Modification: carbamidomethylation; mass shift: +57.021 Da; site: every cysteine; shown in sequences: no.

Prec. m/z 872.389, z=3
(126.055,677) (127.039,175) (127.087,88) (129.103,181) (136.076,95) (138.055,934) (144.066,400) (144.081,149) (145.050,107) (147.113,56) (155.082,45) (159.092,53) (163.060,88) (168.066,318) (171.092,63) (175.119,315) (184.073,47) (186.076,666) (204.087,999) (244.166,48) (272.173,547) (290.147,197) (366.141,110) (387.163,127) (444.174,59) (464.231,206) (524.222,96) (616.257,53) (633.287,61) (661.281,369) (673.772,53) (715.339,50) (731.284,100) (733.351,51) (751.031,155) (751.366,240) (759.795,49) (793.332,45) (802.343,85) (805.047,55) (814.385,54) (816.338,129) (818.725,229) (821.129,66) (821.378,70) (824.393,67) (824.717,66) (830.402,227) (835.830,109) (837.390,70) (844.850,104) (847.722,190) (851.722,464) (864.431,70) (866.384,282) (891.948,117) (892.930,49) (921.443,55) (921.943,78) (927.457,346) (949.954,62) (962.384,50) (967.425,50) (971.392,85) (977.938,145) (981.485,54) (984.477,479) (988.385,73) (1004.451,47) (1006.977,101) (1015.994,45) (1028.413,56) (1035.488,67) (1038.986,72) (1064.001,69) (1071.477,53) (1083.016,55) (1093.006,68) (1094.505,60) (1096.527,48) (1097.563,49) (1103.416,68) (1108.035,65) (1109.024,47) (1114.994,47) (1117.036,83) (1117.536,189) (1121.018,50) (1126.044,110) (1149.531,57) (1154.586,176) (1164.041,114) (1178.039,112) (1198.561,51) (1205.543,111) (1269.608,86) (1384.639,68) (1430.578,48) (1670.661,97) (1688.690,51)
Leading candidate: DRDHHPDDDKDDGLGPPGETAAER (prob. 99%)
Molecular formula: C105H159N35O44
Explained intensity: 27%
Bond coverage: 14 of 23
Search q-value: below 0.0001
Protein: Branchpoint-bridging protein (A0A8R2LVJ7)
Position in protein: 211-234
Peak identities: y1 at 175.119; b3 at 387.163; y9++ at 464.231; b4 at 524.222; b10++ at 616.257; a5 at 633.287; b5 at 661.281; b11++ at 673.772; y7-H2O at 715.339; b12++ at 731.284; y7 at 733.351; b13++ at 759.795; y16++ at 814.385; b14++ at 816.338; y8 at 830.402; b15++ at 844.850; precursor-H2O+++ at 866.384; y9 at 927.457; y19++ at 977.938; y10 at 984.477; b8 at 988.385; y11 at 1097.563; b9 at 1103.416; y21++ at 1114.994; y12 at 1154.586; y13 at 1269.608; y14 at 1384.639; b15 at 1688.690

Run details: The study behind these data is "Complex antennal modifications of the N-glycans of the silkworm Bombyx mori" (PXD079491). The analysed material came from Bombyx mori. Recorded for this sample: extract: HILIC glycopeptide enrichment, trypsin in-solution digest. The digest was prepared with trypsin. The instrument was Q Exactive HF, and the fragmentation method was HCD.